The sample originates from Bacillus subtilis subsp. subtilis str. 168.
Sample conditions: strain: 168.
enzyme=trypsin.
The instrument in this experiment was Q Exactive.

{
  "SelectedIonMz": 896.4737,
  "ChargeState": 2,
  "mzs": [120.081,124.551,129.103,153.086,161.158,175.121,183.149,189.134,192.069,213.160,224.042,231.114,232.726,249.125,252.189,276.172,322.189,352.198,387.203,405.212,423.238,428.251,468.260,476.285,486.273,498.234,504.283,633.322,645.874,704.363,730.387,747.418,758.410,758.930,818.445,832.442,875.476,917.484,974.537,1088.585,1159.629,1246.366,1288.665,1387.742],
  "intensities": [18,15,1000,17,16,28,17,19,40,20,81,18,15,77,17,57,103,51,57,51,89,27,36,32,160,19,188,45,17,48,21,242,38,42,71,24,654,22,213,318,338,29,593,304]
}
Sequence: EFKVEANVGAPQVAYR[+14.0157] (90%)
Calculated mass: 1790.9315 Da
Mass error: +0.7 ppm
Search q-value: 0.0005
Protein's organism: Bacillus subtilis
Measured neutral mass: 1790.933 Da
Residues whose order the peaks leave open: E1-F2, P11-V13
Identified fragments: immonium F (120.081), y1+ (189.134), a2+ (249.125), int. FK (276.172), y2+ (352.198), b3-H2O+ (387.203), b3+ (405.212), y3+ (423.238), int. KVEA (428.251), a4+ (476.285), b4-H2O+ (486.273), b4+ (504.283), b5+ (633.322), b6+ (704.363), y6-NH3+ (730.387), y6+ (747.418), y14++ (758.410), y7+ (818.445), y8+ (875.476), b8+ (917.484), y9+ (974.537), y10+ (1088.585), y11+ (1159.629), y12+ (1288.665), y13+ (1387.742)